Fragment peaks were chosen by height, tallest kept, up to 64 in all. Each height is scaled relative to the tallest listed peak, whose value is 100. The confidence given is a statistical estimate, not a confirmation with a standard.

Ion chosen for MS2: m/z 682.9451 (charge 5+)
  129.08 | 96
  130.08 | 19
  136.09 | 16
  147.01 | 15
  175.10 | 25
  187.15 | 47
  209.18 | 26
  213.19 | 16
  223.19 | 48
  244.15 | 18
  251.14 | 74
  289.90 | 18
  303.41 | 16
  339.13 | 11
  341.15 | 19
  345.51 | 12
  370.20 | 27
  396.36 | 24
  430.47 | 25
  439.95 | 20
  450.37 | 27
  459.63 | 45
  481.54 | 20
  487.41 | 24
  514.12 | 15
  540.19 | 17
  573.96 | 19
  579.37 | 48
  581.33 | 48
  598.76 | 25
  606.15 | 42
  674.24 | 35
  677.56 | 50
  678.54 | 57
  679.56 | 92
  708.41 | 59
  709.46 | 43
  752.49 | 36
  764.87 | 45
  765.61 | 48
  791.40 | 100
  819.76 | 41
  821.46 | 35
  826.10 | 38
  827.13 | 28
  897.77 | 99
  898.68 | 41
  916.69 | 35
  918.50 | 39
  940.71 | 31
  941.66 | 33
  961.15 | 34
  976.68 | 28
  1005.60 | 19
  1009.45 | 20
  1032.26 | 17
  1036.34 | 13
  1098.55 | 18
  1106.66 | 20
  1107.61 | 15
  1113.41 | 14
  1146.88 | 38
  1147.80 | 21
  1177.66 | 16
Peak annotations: [(175.10, "y1"), (450.37, "y3"), (579.37, "y4"), (708.41, "y5"), (821.46, "y6"), (918.50, "y7"), (1005.60, "y8"), (1106.66, "y9"), (1177.66, "y10"), (897.77, "y16^2"), (598.76, "y16^3"), (976.68, "y18^2"), (1146.88, "y21^2"), (764.87, "y21^3"), (251.14, "b2"), (339.13, "b6^2"), (791.40, "b7"), (396.36, "b7^2"), (439.95, "b8^2"), (540.19, "b15^3"), (370.20, "b3-18"), (223.19, "a2"), (679.56, "prec-18^5"), (1107.61, "y9 iso1")]
Peptide matches:
1) HLHAFANSLKPDQASPSAHSHATSPLEEFKR 99%
Modified residues: none
Elemental formula: C150H228N46O46
Theoretical neutral mass: 3409.6916 Da
Precursor mass error: -0.7 ppm
Explained intensity: 44%
Protein's organism: Mus musculus
Measured neutral mass: 3409.689 Da

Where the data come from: The sample was taken from Mus musculus. Experimental condition: strain: TX1072 female embryonic stem cell line or derived clone; material: embryonic stem cell nuclear extract; extract: anti-FLAG immunoprecipitation, on-bead digest. Digestion enzyme: trypsin. Fragmentation was carried out by HCD, with Orbitrap Fusion as the instrument. MS2 resolution: low (0.5 m/z tolerance).